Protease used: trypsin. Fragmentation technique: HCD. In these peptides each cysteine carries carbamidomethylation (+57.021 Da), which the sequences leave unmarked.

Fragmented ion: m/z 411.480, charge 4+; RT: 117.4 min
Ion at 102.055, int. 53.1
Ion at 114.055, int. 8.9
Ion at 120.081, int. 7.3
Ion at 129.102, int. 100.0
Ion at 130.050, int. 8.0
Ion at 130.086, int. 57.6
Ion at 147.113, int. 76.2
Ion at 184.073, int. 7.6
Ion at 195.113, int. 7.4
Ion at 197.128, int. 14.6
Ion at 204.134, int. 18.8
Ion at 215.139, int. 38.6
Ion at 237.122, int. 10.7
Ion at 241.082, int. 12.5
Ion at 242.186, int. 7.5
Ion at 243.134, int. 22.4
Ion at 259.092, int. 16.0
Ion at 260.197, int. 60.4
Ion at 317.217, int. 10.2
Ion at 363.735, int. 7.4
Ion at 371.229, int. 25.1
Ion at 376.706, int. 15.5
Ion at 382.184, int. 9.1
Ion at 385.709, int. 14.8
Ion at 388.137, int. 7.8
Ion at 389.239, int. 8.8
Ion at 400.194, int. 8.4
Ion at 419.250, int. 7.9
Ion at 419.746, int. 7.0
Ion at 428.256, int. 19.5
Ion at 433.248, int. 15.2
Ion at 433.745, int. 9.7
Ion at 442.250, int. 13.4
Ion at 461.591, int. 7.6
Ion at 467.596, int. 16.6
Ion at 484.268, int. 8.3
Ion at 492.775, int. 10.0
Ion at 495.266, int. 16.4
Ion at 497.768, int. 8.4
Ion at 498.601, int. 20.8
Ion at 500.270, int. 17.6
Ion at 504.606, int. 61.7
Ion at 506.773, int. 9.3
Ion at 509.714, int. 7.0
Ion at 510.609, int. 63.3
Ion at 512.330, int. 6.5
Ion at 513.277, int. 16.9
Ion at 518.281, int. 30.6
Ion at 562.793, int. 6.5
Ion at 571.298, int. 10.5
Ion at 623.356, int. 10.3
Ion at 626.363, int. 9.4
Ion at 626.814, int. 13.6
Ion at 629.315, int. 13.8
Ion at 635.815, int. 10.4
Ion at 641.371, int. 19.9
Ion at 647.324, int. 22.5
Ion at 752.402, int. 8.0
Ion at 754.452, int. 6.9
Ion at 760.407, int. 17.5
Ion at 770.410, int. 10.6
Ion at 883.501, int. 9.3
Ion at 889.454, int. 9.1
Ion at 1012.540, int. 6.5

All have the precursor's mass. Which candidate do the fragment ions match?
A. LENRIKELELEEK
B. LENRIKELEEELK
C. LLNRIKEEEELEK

(B)
How many b and y ions does each candidate match? 13 for A, 15 for B and 5 for C.

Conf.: 99%
Assigned peaks:
102.055 Imm-E
129.102 y1-H2O
130.086 y1-NH3
147.113 y1
215.139 a2
241.082 internal EE-H2O
242.186 y2-H2O
243.134 b2
259.092 internal EE
260.197 y2
371.229 y3-H2O
382.184 internal ENR-H2O
388.137 internal EEE
389.239 y3
400.194 internal ENR
433.248 b7-H2O^2
442.250 b7^2
467.596 y11^3
495.266 b4-H2O
500.270 y4-H2O
510.609 y12^3
512.330 internal NRIK
513.277 b4
518.281 y4
626.363 b5
629.315 y5-H2O
647.324 y5
754.452 b6
760.407 y6
883.501 b7
889.454 y7